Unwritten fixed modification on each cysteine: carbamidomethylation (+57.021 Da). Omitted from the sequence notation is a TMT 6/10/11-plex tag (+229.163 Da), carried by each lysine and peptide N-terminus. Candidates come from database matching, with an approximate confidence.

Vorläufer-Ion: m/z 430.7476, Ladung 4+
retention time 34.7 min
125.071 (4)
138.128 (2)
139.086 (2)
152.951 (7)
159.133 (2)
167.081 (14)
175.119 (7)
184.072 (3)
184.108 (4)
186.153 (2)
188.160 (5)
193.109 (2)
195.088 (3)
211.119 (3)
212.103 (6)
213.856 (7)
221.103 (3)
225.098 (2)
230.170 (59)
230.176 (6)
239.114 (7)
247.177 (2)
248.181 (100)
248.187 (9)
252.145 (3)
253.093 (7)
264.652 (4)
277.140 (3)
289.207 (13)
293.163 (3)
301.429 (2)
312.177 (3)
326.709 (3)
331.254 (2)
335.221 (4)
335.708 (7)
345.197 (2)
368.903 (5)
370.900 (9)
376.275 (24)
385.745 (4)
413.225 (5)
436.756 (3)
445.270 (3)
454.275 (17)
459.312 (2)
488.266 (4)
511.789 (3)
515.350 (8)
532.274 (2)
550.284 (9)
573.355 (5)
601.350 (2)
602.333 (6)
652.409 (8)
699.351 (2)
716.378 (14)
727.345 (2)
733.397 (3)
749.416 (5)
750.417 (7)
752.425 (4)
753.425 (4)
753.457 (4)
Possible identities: {"PNSGLDHTHRK": "near certain"}
Mods: only the fixed ones; Monoisotopic mass: 1718.9582 Da; Precursor mass error: +1.8 ppm; Explained intensity: 28%; Cleavages seen: 5 of 10; Organism: Mus musculus; Precursor neutral mass: 1718.961 Da
Peak annotations:
- whole tag, 230.170
- y(1), 376.275
- y(5)(2+), 454.275
- y(3)-NH3, 652.409
- y(2)-NH3, 515.350
- y(4)(2+), 385.745
- y(4)-NH3, 753.457
- y(3)(2+), 335.221
- y(5)-H2O(2+), 445.270
- y(6)(2+), 511.789
- y(3)-NH3(2+), 326.709

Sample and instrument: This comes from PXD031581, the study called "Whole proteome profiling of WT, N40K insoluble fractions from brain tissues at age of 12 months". The sample was prepared from Mus musculus. Recorded for this sample: run type: fraction series; material: hippocampus; time: 12 months of age; extract: RIPA-insoluble fraction (8 M urea, 2% SDS); tmt mix: wild type and N40K transgenic; fraction: 29. Peptides were produced with trypsin as the protease. The fragmentation method was HCD, and the measurements were made on Q Exactive HF.